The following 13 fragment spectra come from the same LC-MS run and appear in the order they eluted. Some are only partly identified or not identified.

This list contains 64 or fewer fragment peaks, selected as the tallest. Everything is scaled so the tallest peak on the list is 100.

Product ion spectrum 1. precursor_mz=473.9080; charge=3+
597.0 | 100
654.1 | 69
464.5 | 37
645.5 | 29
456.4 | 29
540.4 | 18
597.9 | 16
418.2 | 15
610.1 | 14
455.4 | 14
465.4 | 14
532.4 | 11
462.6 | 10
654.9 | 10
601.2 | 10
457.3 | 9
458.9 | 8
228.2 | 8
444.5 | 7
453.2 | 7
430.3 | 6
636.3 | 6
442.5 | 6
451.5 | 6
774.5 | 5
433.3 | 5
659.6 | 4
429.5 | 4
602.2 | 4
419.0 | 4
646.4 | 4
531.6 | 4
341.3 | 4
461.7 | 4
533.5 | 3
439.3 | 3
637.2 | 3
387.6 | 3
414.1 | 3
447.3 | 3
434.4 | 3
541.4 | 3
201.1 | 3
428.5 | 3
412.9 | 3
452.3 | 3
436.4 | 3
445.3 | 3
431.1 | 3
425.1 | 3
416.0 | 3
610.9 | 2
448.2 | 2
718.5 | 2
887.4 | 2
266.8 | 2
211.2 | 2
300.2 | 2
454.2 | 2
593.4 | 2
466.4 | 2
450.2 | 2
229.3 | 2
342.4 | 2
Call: AEQKSDDIVNTAK at M+1 - 99%
Calculated monoisotopic mass: 1417.7049 Da; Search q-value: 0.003; Precursor neutral mass: 1418.702 Da (M+1 peak)
Peak identities:
645.5 → y6
610.1 → y11^2
532.4 → y5
601.2 → b11^2 or y11-H2O^2
774.5 → b7
433.3 → y4
646.4 → y6+i
533.5 → y5+i
439.3 → b4-H2O
887.4 → b8

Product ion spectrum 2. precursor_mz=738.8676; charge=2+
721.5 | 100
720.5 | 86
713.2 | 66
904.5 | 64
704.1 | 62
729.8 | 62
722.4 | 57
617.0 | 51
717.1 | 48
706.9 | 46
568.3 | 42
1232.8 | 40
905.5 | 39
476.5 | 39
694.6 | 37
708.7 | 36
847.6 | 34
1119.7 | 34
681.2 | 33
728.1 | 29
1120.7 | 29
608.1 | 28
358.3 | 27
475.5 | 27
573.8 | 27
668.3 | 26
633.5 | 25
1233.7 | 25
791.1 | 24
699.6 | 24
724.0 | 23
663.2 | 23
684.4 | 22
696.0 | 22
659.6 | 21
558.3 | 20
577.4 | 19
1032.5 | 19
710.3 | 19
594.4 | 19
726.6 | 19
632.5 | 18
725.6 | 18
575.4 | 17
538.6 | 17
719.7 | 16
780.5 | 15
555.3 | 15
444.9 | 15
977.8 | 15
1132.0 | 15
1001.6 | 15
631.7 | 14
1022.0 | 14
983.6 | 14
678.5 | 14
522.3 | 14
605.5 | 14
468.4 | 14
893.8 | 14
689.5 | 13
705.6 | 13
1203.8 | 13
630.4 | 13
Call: TE[+14.0157]ISQGGTNVSGGQK - 85%
Calculated monoisotopic mass: 1475.7216 Da; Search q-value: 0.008; Precursor neutral mass: 1475.721 Da
Peak identities:
904.5 → y10
729.8 → parent-H2O^2
617.0 → y13^2
1232.8 → y13
905.5 → y10+i
476.5 → y5
847.6 → y9
1119.7 → y12
1120.7 → y12+i
358.3 → b3
1233.7 → y13+i
1032.5 → y11
575.4 → y6
1001.6 → b10
983.6 → b10-H2O
689.5 → y7
630.4 → b6

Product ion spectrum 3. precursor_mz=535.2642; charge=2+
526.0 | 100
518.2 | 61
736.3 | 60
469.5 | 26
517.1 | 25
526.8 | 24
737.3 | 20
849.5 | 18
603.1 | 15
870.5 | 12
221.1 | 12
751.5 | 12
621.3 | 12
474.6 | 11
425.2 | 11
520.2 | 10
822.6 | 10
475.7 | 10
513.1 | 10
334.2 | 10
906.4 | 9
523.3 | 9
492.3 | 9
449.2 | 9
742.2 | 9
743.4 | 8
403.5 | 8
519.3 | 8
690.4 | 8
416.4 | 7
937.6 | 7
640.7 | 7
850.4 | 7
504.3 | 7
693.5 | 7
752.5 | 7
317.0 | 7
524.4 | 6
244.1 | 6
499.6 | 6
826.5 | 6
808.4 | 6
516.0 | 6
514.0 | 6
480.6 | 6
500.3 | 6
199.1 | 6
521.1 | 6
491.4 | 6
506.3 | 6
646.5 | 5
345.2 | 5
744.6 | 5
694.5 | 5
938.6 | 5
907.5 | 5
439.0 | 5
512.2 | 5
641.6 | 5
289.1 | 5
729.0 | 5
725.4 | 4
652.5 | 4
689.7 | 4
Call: YGLN[+0.9840]EFTPK - 99%
Calculated monoisotopic mass: 1068.5128 Da; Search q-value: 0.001; Precursor neutral mass: 1068.514 Da
Peak identities:
526.0 → parent-H2O^2
736.3 → y6
737.3 → y6+i
849.5 → y7
221.1 → b2
621.3 → y5
425.2 → y7^2
334.2 → b3
906.4 → y8
492.3 → y4
449.2 → b4
850.4 → y7+i
244.1 → y2
808.4 → b7-H2O
345.2 → y3
907.5 → y8+i
725.4 → b6

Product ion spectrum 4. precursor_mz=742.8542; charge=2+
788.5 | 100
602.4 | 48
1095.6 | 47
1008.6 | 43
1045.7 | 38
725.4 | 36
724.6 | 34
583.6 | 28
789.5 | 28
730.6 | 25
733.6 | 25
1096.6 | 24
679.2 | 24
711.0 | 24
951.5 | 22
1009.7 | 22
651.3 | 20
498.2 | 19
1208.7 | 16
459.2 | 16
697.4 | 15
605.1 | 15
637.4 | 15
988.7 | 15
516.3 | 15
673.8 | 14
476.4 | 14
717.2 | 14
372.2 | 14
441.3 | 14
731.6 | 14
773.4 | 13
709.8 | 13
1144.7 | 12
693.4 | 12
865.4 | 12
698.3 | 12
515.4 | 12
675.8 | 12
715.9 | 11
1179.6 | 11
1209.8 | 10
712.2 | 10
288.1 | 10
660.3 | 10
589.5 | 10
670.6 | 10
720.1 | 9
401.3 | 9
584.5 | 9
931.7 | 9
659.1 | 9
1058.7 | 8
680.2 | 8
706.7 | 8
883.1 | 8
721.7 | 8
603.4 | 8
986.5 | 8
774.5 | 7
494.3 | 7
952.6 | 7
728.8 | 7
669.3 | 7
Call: EM[+15.9949]ISGYN[+0.9840]ASNIIR - 99%
Calculated monoisotopic mass: 1483.6977 Da; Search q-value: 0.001; Precursor neutral mass: 1483.694 Da
Peak identities:
788.5 → y7
602.4 → y5
1095.6 → y10
1008.6 → y9
789.5 → y7+i
1096.6 → y10+i
951.5 → y8
1009.7 → y9+i
1208.7 → y11
459.2 → b4-H2O
697.4 → b6
605.1 → y11^2
516.3 → b5-H2O
476.4 → y8^2
372.2 → b3-H2O
865.4 → b8-H2O
515.4 → y4
1179.6 → b11-H2O
1209.8 → y11+i
288.1 → y2
401.3 → y3
603.4 → y5+i
952.6 → y8+i

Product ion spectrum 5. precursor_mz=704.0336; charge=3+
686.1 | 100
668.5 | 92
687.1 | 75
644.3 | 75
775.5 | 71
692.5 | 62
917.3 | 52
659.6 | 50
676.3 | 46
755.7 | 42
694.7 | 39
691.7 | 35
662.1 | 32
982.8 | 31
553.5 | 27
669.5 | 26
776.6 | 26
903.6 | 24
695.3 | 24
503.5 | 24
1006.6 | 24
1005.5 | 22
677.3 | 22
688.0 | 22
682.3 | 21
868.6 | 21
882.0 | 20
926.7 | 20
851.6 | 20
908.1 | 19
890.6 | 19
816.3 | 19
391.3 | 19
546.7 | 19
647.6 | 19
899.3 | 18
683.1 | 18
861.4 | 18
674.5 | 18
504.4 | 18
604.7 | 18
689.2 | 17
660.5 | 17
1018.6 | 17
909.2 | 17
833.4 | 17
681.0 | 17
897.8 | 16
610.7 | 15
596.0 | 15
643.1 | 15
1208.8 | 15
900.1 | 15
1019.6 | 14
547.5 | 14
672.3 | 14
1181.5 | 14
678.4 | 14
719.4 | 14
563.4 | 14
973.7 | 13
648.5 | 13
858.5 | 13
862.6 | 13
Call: KFVSTLVQDSN[+0.9840]GNSQLIMK - 98%
Calculated monoisotopic mass: 2109.0776 Da; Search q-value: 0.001; Precursor neutral mass: 2109.079 Da
Peak identities:
668.5 → y12^2
775.5 → b7
917.3 → b17^2
676.3 → b6
982.8 → b18^2
553.5 → b10^2
776.6 → b7+i
903.6 → b8
503.5 → y9^2
1005.5 → y9
677.3 → b6+i
868.6 → y16^2
851.6 → b16-H2O^2
908.1 → b17-H2O^2
890.6 → y8
391.3 → y3
546.7 → y10^2
604.7 → y11^2
1018.6 → b9
833.4 → y7
610.7 → b11^2
719.4 → y6
563.4 → b5
973.7 → b18-H2O^2

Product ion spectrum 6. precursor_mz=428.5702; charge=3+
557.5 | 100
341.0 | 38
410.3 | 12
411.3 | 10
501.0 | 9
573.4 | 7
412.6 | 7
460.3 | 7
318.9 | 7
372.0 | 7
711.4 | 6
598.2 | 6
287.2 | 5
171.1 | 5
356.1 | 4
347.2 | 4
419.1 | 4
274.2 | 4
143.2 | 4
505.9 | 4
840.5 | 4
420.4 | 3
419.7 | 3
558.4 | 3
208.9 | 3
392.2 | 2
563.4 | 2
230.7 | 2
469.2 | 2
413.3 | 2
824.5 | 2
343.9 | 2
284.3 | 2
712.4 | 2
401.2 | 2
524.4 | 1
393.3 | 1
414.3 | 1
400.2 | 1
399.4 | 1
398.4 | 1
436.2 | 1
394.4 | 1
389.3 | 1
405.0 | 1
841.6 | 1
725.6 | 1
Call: SANPDLIIIN[+0.9840]GR - 85%
Calculated monoisotopic mass: 1282.6881 Da; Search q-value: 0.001; Precursor neutral mass: 1282.689 Da
Peak identities:
573.4 → y5
460.3 → y4
711.4 → b7
598.2 → b6
287.2 → y5^2
356.1 → b7^2
347.2 → y3
563.4 → y10^2
230.7 → y4^2
824.5 → b8
712.4 → b7+i

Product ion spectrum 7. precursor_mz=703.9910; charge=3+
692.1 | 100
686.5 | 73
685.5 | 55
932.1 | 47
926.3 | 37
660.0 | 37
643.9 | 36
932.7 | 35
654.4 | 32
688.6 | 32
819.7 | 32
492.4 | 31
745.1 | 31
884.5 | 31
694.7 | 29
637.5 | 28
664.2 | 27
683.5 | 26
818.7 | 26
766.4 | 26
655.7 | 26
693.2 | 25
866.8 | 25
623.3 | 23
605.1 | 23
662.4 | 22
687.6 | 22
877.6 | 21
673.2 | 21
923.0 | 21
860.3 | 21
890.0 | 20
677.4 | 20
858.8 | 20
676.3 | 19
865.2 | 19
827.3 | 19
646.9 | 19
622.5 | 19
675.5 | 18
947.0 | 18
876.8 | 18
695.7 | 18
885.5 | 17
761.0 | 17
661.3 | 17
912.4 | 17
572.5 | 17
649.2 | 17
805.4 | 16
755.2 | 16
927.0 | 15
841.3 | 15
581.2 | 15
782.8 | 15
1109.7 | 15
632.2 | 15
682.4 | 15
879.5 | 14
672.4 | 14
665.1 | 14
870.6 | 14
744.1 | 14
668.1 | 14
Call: TQDLDGNGTVDDNE[+14.0157]FNLTK - 30%
Precursor neutral mass: 2108.951 Da
Peak identities:
932.1 → b17^2
492.4 → b10-H2O^2
745.1 → b14^2
655.7 → y11^2
605.1 → y10^2
622.5 → y5
879.5 → y7

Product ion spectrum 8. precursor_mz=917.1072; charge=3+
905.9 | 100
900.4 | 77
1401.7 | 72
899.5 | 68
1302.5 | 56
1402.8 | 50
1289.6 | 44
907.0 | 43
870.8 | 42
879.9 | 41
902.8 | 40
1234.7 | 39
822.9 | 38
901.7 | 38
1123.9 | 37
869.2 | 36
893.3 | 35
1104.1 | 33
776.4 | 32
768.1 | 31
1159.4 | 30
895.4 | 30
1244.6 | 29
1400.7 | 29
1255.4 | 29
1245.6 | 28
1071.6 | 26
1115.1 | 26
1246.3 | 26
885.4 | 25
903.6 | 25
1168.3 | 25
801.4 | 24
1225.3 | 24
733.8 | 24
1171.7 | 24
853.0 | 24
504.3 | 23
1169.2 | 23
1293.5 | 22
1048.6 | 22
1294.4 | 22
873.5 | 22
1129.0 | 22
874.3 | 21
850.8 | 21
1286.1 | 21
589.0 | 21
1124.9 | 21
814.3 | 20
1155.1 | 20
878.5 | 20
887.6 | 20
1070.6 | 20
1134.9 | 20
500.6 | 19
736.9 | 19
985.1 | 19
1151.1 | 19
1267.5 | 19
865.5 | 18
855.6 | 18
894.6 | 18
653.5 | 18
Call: ATEIEDLQLGKDN[+0.9840]SENDM[+15.9949]LLNEIK - 80%; alternatively ATEIEDLQLGKDNSEN[+0.9840]DM[+15.9949]LLNEIK - 5%
Same sequence; the site is what is uncertain.
Precursor neutral mass: 2748.300 Da
Peak identities for the leading candidate:
900.4 → b8
1302.5 → b23^2
1289.6 → y22^2
879.9 → b16^2
1234.7 → y10
822.9 → b15^2
1123.9 → b20^2
869.2 → y15^2
776.4 → y13^2
1115.1 → b20-H2O^2
1168.3 → y20^2
1070.6 → b10

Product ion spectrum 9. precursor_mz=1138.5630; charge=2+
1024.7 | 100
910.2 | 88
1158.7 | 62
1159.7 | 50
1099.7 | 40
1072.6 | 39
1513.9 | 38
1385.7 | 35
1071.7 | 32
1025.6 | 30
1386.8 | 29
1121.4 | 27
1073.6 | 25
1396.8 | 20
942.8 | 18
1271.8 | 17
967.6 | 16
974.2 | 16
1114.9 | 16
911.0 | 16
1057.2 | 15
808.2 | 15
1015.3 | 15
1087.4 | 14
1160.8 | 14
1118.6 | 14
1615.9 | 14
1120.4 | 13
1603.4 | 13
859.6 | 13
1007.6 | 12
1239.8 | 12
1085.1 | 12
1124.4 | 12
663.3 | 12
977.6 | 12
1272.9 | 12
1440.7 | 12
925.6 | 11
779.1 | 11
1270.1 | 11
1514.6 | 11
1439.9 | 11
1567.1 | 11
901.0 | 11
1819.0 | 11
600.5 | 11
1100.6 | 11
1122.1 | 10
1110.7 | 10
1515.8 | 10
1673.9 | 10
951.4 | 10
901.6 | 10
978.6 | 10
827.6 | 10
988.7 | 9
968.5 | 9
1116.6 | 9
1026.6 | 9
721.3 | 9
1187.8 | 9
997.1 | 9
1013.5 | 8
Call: LDGGN[+0.9840]GFTGANISPHYDSLLVK - 85%; alternatively LDGGNGFTGAN[+0.9840]ISPHYDSLLVK - 10%
Same sequence; the site is what is uncertain.
Calculated monoisotopic mass: 2275.1121 Da; Precursor neutral mass: 2275.111 Da
Peak identities for the leading candidate:
1024.7 → y20^2
910.2 → y17^2
1158.7 → y10
1159.7 → y10+i
1513.9 → y14
1385.7 → y12
1071.7 → y9
1386.8 → y12+i
1271.8 → y11
967.6 → y18^2
808.2 → y15^2
1118.6 → b12
859.6 → b17^2
1272.9 → y11+i
1439.9 → b15 or y13-NH3
1819.0 → y17

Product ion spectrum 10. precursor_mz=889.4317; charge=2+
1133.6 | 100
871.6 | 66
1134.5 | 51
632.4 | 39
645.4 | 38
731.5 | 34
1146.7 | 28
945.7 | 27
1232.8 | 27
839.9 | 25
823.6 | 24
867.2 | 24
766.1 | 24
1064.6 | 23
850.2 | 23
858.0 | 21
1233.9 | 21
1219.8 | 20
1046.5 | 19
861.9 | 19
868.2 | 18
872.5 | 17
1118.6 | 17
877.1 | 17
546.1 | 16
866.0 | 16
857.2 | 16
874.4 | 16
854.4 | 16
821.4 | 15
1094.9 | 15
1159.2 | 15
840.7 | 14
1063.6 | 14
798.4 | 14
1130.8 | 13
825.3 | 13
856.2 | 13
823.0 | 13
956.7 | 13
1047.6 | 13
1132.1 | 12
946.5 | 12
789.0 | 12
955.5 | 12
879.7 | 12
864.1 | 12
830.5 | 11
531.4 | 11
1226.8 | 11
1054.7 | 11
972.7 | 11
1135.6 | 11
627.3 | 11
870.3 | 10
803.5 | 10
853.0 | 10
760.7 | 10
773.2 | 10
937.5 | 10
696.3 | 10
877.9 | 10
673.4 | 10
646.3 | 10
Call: N[+0.9840]GEMLVSTDVVTGDLAR - 98%
Calculated monoisotopic mass: 1776.8564 Da; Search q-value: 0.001; Precursor neutral mass: 1776.849 Da
Peak identities:
1133.6 → y11
1134.5 → y11+i
632.4 → y6
645.4 → b6
731.5 → y7
1146.7 → b11
945.7 → y9
1232.8 → y12
1233.9 → y12+i
1046.5 → y10
946.5 → y9+i
830.5 → y8
531.4 → y5
627.3 → b6-H2O
646.3 → b6+i

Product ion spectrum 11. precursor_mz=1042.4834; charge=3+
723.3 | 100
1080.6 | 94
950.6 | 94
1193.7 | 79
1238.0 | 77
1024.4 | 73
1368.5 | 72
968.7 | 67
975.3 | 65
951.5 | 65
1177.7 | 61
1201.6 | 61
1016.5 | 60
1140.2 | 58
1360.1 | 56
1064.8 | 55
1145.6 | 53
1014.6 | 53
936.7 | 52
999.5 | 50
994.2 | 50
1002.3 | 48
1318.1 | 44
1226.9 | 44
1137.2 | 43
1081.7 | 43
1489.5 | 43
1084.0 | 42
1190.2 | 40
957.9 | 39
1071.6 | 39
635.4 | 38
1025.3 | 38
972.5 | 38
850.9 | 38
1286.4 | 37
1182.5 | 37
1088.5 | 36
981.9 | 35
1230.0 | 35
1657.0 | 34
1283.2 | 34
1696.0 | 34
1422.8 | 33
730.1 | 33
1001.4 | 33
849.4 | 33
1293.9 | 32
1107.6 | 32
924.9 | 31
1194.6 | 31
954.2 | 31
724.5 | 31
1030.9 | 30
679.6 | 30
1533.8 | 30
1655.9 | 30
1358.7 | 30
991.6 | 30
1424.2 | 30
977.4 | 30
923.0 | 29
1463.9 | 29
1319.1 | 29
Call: ISYSKEESGVIEM[+15.9949]SEFDNLNIANFEDK at M+1 - 90%
Calculated monoisotopic mass: 3123.4230 Da; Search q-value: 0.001; Precursor neutral mass: 3124.428 Da (M+1 peak)
Peak identities:
723.3 → y6
1080.6 → b10
950.6 → y8
1193.7 → b11
951.5 → y8+i
1177.7 → y10
1201.6 → b21^2
1081.7 → b10+i
1657.0 → y14+i
1194.6 → b11+i
724.5 → y6+i
1655.9 → y14
1358.7 → b24-H2O^2

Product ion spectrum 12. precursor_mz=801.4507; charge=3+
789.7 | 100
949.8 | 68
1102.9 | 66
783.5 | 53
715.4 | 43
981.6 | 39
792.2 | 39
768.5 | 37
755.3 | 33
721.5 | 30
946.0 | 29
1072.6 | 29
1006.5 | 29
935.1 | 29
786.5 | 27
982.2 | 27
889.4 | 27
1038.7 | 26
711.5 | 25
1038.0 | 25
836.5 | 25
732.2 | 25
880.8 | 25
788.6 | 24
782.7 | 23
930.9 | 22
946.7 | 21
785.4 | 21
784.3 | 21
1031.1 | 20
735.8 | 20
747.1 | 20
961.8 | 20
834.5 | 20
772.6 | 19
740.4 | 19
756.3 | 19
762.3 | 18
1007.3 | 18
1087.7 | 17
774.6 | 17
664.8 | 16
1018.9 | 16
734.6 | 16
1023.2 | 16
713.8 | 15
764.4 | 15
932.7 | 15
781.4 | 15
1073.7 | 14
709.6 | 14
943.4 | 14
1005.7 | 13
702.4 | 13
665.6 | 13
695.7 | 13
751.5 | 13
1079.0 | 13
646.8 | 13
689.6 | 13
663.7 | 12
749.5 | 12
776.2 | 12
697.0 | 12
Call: no peptide assigned
Precursor neutral mass: 2401.330 Da

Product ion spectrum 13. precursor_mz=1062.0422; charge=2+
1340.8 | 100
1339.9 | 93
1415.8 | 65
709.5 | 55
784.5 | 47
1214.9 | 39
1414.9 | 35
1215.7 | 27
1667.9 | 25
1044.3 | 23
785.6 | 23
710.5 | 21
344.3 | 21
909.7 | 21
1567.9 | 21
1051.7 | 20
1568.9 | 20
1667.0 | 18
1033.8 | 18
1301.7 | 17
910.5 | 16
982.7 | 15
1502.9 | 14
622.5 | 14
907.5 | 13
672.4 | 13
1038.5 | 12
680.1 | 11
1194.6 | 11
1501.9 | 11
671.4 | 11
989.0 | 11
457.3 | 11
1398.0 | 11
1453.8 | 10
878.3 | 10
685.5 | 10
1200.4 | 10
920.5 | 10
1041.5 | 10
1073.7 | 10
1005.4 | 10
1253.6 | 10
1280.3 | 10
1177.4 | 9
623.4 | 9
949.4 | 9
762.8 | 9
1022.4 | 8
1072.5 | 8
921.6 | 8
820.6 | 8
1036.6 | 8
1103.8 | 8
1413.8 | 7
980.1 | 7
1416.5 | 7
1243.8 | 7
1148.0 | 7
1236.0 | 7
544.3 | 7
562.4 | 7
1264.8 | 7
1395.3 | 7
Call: DVEIVDLPGIYSLSPYTLE - 99%
Calculated monoisotopic mass: 2122.0722 Da; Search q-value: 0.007; Precursor neutral mass: 2122.070 Da
Peak identities:
1339.9 → y12
709.5 → y6
784.5 → b7
1214.9 → b11
1414.9 → b13
1215.7 → b11+i
785.6 → b7+i
710.5 → y6+i
344.3 → b3
909.7 → y8
1567.9 → y14
1051.7 → b10
1568.9 → y14+i
1667.0 → y15
1301.7 → b12
622.5 → y5
1501.9 → b14
671.4 → b6
457.3 → b4
1072.5 → y9

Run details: This one is from Clostridioides difficile 050-P50-2011. The study examines how Clostridioides difficile adapts to iron limitation and what role the ferric uptake regulator Fur plays, using transcriptomics, proteomics and metabolomics. Wild type and a fur mutant were grown in minimal medium with low (0.2 µM) or high (15 µM) iron and harvested in exponential phase. The sample: material: cells (cytoplasmic proteome); genotype: wild type; treatment: low iron; dose: 0.2 µM iron; time: exponential growth phase; medium: Clostridium difficile minimal medium (CDMM). The protein sample was treated with trypsin for digestion. Tandem mass spectra were obtained on LTQ Orbitrap Elite by means of CID fragmentation. Low-resolution MS/MS; allow 0.5 m/z on fragment masses.